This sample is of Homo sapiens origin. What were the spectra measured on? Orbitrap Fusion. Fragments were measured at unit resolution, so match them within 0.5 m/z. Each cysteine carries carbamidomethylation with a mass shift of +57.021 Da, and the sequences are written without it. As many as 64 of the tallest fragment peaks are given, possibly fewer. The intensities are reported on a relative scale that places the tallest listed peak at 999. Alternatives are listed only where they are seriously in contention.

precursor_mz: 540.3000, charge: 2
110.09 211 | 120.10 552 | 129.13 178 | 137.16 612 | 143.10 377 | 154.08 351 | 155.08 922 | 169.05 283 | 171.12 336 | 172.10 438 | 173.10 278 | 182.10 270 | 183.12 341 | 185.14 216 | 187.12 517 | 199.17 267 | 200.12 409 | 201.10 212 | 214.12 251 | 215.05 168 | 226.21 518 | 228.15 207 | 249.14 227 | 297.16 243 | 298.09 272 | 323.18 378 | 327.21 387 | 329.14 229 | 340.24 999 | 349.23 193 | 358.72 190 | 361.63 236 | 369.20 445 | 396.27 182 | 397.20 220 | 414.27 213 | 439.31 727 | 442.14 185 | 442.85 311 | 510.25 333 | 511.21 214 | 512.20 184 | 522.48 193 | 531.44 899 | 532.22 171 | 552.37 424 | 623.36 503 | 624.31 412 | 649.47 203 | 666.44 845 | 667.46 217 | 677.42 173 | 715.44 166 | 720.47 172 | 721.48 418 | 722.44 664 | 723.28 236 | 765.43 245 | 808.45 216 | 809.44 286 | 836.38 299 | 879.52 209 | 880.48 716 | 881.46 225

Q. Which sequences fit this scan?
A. {"QADVNLVNAK[Label:13C(6)15N(2)]": "99%"}

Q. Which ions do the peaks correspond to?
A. 137.16 [y1-H2O]; 155.08 [y1]; 172.10 [a2]; 182.10 [b2-H2O]; 183.12 [b2-NH3]; 200.12 [b2]; 226.21 [y2]; 297.16 [b3-H2O]; 298.09 [b3-NH3]; 340.24 [y3]; 396.27 [b4-H2O]; 397.20 [b4-NH3]; 414.27 [b4]; 439.31 [y4]; 510.25 [b5-H2O]; 531.44 [parent-H2O(2+)]; 552.37 [y5]; 623.36 [b6-H2O]; 666.44 [y6]; 667.46 [y6 13C]; 722.44 [b7-H2O]; 723.28 [b7-H2O 13C]; 765.43 [y7]; 836.38 [b8-H2O]; 880.48 [y8]; 881.46 [y8 13C]

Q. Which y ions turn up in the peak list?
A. y1, y2, y3, y4, y5, y6, y7 and y8.

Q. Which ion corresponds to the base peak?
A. The peak at m/z 340.24 comes from y3, that is, the last 3 residues (NAK), charge 1+.

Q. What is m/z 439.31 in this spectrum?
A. That's y4 at m/z 439.31, in other words the last 4 residues (VNAK), charge 1+.